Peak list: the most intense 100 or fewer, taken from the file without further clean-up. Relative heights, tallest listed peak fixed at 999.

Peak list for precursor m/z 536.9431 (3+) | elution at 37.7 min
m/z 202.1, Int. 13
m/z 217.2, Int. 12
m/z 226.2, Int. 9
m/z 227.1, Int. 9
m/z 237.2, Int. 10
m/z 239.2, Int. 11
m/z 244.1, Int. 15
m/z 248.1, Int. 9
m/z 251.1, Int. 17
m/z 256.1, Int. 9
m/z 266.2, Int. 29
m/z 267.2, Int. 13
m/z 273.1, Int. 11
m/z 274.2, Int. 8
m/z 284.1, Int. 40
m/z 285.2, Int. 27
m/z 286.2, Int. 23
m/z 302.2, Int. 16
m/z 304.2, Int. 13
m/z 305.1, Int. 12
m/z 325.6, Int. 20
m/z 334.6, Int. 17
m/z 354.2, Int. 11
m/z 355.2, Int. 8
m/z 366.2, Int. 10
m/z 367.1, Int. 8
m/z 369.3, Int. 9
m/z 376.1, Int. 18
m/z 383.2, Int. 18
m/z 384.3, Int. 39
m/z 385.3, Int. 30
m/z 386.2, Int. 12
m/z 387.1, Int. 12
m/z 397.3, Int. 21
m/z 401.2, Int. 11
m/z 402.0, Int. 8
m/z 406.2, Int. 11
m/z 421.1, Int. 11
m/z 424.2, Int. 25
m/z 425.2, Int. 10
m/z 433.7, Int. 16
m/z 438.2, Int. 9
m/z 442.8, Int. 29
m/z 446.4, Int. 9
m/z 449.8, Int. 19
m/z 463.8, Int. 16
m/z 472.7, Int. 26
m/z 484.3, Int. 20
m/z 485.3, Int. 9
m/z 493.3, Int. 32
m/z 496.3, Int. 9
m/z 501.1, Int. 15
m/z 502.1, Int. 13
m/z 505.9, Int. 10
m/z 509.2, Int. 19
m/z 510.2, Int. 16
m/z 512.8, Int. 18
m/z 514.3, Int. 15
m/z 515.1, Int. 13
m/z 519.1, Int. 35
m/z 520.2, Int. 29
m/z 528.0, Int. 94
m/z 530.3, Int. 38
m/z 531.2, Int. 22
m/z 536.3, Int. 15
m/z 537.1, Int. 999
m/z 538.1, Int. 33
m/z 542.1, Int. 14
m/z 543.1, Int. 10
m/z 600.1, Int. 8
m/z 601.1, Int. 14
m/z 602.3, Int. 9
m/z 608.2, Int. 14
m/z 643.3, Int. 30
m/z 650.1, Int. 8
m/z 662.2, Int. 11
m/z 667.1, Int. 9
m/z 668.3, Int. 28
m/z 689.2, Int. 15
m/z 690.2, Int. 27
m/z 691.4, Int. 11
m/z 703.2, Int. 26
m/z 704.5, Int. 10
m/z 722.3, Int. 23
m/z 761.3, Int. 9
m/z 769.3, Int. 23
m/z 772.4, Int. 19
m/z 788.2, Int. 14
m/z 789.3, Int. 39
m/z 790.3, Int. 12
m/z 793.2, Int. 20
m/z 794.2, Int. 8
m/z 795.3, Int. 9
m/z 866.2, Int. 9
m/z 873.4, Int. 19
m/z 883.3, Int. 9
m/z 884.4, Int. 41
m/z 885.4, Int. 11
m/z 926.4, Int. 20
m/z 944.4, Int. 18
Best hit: HSQALANALGTDKPW
Confidence: strong, 85%
Other possibilities: other - very weak, 15%
Modified residues: none | Elemental formula: C71H109N21O22 | Monoisotopic mass: 1607.8056 Da | Bonds covered: 6 of 14 | Source protein: Uncharacterized acyl-CoA thioester hydrolase YkhA (ykhA, P49851) | Position in protein: 158-172 | Protein's organism: Bacillus subtilis | Observed mass: 1607.807 Da | Order not fixed by the main ion series: H1-A4, L5-A6, G10-K13, P14-W15
Fragment ions: 284.1 [y_2-H2O] | 302.2 [y_2] | 397.3 [b_8++] | 424.2 [b_4] | 425.2 [b_4 isotope] | 501.1 [y_9++] | 608.2 [b_6] | 703.2 [y_6] | 722.3 [b_7] | 793.2 [b_8] | 794.2 [b_8 isotope]

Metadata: Sample from Bacillus subtilis subsp. subtilis NCIB 3610 = ATCC 6051 = DSM 10. The sample: strain: NCIB 3610; material: pellicle biofilm cells; time: 28 h. The digest was prepared with trypsin. Precursor fragmentation: HCD. Fragment m/z values are accurate only to about 0.5.